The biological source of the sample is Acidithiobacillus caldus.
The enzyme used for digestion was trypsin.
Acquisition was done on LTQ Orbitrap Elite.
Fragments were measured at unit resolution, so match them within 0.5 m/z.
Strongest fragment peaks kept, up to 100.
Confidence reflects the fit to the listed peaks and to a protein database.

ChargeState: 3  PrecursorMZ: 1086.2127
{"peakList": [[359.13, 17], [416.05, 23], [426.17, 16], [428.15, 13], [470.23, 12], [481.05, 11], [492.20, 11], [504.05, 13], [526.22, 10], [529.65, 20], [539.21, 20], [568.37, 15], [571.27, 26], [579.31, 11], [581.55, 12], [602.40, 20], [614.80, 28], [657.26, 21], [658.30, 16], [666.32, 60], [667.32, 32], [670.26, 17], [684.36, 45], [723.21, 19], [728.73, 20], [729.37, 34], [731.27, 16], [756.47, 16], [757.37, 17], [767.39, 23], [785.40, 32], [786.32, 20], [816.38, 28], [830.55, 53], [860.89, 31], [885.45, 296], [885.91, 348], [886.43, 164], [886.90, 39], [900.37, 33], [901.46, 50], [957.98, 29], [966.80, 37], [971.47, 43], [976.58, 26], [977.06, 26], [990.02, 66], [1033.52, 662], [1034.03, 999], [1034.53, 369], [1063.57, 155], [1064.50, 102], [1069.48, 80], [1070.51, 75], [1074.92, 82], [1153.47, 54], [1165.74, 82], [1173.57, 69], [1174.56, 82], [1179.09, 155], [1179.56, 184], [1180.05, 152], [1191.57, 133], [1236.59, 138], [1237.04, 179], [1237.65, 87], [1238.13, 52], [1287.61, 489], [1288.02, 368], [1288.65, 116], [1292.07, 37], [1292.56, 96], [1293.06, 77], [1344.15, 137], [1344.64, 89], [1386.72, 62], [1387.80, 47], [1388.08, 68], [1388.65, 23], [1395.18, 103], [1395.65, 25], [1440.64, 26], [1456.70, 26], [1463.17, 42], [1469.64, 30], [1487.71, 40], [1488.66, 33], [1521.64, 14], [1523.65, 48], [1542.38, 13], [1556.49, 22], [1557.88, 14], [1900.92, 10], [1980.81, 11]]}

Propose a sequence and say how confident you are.
LVEQTLTDYQPAQPTDLDAVLDIDAEARR - almost certain

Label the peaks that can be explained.
b5 (571.27) | y11²⁺ (614.80) | y18³⁺ (657.26) | b6-H2O (666.32) | b6 (684.36) | b7-H2O (767.39) | b7 (785.40) | b7 isotope (786.32) | y7 (830.55) | y16²⁺ (885.91) | b8 (900.37) | y19²⁺ (1033.52) | b9 (1063.57) | b9 isotope (1064.50) | b10-H2O (1173.57) | b10-NH3 (1174.56) | y21²⁺ (1179.56) | b10 (1191.57) | y22²⁺ (1237.04) | y23²⁺ (1287.61) | y24²⁺ (1344.15) | y13 (1456.70) | b13 (1487.71) | b13 isotope (1488.66)

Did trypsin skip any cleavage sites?
Yes, 1: after R28.

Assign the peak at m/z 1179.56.
The ion at m/z 1179.56 is y21²⁺, corresponding to the last 21 residues (YQPAQPTDLDAVLDIDAEARR), charge 2+.